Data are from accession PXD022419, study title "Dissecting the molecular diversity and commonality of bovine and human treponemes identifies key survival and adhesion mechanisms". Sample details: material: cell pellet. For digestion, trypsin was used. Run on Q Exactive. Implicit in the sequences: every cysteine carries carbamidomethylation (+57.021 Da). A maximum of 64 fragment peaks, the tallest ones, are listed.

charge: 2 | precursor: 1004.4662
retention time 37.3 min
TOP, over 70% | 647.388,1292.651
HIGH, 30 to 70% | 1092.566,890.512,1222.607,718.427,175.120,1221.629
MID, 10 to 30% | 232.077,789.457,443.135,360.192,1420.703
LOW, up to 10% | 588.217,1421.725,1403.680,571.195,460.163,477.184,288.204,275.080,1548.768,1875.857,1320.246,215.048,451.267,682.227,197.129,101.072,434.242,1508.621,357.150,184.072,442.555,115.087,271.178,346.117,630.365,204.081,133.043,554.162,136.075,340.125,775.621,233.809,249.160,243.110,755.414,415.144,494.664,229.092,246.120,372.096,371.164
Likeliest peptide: ACNNQQAESDTAAPVYIR
Estimated confidence: firm, 99%
Modifications: only the fixed ones; Share of listed intensity explained: 77%; Cleavages seen: 13 of 17; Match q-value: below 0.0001; Source protein: Universal bacterial protein YeaZ (yeaZ, A0A0B7GSZ8); Precursor neutral mass: 2006.918 Da
Ions assigned:
immonium Q 101.07
immonium C(cam) 133.04
immonium Y 136.08
y1 175.12
int(PV) 197.13
a2 204.08
int(NN) 229.09
b2 232.08
int(NQ) 243.11
y2-NH3 271.18
int(CN) 275.08
y2 288.20
b3 346.12
int(NNQ) 357.15
int(PVY) 360.19
y3-NH3 434.24
b4-NH3 443.14
y3 451.27
b4 460.16
b5-NH3 571.20
b5 588.22
y5-NH3 630.37
y5 647.39
y6 718.43
y7 789.46
y8 890.51
y10 1092.57
y12 1292.65
y13-NH3 1403.68
y13 1420.70
y14 1548.77